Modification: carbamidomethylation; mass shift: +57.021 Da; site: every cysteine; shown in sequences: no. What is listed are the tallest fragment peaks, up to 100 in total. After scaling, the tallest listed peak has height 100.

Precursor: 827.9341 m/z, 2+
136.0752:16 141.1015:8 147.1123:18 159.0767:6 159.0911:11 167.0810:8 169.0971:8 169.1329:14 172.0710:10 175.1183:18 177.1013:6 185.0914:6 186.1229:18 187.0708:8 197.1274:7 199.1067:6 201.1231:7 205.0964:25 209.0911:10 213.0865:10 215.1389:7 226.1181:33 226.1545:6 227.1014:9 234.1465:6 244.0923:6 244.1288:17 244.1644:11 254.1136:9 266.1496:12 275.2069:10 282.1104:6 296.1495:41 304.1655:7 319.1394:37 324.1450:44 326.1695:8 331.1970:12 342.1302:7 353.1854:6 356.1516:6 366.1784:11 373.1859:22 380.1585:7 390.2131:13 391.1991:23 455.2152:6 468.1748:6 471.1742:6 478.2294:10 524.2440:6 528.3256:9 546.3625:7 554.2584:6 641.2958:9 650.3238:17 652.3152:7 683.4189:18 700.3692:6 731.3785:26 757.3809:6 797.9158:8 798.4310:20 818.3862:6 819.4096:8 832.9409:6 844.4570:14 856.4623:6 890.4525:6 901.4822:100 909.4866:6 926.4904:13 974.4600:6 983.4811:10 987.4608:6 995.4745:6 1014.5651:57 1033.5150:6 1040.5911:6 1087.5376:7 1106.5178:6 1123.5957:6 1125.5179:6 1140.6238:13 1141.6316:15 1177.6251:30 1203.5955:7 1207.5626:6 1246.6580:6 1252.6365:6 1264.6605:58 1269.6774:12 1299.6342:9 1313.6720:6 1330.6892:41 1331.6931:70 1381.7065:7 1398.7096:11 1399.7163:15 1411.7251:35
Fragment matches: y1 at 175.1183, y6 at 731.3785, y7 at 844.4570, y8 at 901.4822, y9 at 1014.5651, y10 at 1177.6251, y11 at 1264.6605, y12 at 1411.7251, b2 at 244.1288, b3 at 391.1991, b4 at 478.2294, b5 at 641.2958, y11-H2O at 1246.6580, b2-H2O at 226.1181, b2-NH3 at 227.1014, b3-H2O at 373.1859, precursor-NH3(2+) at 819.4096, imm. Y at 136.0752
Putative IDs: {"DKFSYIGLSQNNLR": 0.99}
Modified residues: none
Formula: C73H115N21O23
Intensity explained: 35%
Backbone bonds with an ion: 8 of 13
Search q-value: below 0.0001
Protein's organism: Mus musculus
Precursor neutral mass: 1653.854 Da

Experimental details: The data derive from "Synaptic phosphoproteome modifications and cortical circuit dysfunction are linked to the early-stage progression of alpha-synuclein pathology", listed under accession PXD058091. The sample analysed here came from Mus musculus. The sample: strain: C57; material: sensorimotor cortex homogenate; treatment: alpha-synuclein preformed fibrils; time: 3 months post-injection; extract: phosphopeptide enrichment (PolyMAC). Enzymatic digestion was performed using trypsin. Instrument = Orbitrap Fusion Lumos; fragmentation = HCD.